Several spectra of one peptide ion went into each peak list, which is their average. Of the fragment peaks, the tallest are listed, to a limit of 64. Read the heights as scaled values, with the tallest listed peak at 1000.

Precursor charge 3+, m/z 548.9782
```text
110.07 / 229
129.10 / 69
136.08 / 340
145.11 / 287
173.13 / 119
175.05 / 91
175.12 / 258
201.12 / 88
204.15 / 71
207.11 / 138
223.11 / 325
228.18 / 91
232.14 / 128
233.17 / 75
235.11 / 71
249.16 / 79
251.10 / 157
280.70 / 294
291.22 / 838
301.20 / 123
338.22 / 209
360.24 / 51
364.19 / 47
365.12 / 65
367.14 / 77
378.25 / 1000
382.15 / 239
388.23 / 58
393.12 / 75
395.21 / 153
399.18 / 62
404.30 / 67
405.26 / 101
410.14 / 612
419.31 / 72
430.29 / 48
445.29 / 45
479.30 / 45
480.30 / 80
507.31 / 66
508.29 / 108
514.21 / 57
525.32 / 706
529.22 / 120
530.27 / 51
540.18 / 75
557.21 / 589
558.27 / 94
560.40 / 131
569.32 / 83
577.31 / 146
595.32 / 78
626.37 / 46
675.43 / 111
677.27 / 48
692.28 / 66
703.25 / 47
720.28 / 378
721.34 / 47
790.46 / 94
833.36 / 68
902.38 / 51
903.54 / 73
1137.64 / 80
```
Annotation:
* 175.12 = y1 +R
* 560.40 = y3 +IK(itraq4)
* 280.70 = y3++
* 675.43 = y4 +D
* 338.22 = y4++
* 790.46 = y5 +D
* 903.54 = y6 +L
* 1137.64 = y8 +SF
* 569.32 = y8++
* 232.14 = b1 +(itraq4)-S
* 395.21 = b2 +Y
* 508.29 = b3 +L
* 595.32 = b4 +S
* 430.29 = y2-NH3
* 577.31 = b4-H2O
* 204.15 = a1
* 480.30 = a3
* 364.19 = int YLS
* 136.08 = immonium Y
* 145.11 = tag ion
Interpretation: (itraq4)-SYLSFLDDIK(itraq4)R
Match confidence: confident
Intensity explained: 27%; Protein match: Apurinic-apyrimidinic endonuclease 1 (APN1, Q8IE02); Location: 398-408; Organism: Plasmodium falciparum

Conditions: The sample was sourced from Plasmodium falciparum. The method of fragmentation was HCD.